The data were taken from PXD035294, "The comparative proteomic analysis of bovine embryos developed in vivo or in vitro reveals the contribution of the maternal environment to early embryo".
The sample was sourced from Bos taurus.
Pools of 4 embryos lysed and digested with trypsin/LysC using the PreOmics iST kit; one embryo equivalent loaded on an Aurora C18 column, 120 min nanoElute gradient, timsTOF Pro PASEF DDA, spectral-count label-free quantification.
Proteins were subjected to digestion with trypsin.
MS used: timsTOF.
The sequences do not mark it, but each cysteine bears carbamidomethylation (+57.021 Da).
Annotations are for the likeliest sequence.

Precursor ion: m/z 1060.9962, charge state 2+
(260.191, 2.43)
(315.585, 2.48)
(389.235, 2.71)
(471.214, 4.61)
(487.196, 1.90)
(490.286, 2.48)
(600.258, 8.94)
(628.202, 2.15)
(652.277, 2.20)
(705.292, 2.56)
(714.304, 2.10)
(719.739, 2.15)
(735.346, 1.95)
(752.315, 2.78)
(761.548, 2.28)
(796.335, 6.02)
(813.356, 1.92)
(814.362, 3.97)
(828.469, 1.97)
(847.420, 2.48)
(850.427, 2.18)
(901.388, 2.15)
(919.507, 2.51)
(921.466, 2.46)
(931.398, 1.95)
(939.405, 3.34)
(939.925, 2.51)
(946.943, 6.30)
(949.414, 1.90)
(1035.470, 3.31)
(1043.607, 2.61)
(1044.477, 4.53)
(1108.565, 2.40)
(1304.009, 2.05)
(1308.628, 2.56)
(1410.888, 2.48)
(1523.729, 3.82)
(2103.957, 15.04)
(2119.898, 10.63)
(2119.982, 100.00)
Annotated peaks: 260.191 = y(2); 389.235 = y(3); 490.286 = y(4); 847.420 = y(7); 1308.628 = y(11); 946.943 = y(16)^2; 471.214 = b(4); 600.258 = b(5); 714.304 = b(6); 813.356 = b(7); 796.335 = b(7)-17
Leading candidate: VENQENVSNLM(+15.99)IEDTELK - high, 90%
Molecular formula: C87H145N23O36S | Explained intensity: 18% | Cleavages seen: 9 of 17 | Taxon: Bos taurus